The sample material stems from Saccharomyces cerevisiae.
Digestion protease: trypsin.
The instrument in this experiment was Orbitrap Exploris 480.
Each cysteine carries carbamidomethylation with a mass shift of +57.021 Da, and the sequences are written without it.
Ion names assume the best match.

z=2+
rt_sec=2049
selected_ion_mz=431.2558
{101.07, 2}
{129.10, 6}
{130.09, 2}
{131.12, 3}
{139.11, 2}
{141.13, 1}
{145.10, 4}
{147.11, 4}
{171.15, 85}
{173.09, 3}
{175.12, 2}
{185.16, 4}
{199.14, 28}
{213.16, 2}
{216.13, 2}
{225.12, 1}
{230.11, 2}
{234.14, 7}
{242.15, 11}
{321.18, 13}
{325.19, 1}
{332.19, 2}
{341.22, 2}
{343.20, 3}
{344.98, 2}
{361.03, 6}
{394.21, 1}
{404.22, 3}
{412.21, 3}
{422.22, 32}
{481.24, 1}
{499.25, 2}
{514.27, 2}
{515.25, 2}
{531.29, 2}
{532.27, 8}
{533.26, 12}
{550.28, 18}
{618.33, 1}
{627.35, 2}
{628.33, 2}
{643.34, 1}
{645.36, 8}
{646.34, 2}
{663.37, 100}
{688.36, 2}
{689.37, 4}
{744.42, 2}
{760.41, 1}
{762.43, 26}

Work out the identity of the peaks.
Q immonium (101.07) | y_1-H2O (129.10) | y_1-NH3 (130.09) | y_1 (147.11) | a_2 (171.15) | internal-VL-CO (185.16) | b_2 (199.14) | internal-VL (213.16) | y_2-H2O (216.13) | internal-QT (230.11) | y_2 (234.14) | internal-LQ (242.15) | y_3 (321.18) | internal-LQT-H2O (325.19) | y_6++ (332.19) | internal-VLQ (341.22) | internal-LQT (343.20) | y_4 (422.22) | y_5-H2O (532.27) | y_5-NH3 (533.26) | y_5 (550.28) | y_6-H2O (645.36) | y_6-NH3 (646.34) | y_6 (663.37) | y_7-H2O (744.42) | y_7 (762.43)

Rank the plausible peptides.
VVLQTSSK
P(correct): 0.99

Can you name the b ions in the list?
b2.

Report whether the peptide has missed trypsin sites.
Zero missed sites.

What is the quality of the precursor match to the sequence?
The expected m/z is 431.2556, making the error +0.4 ppm.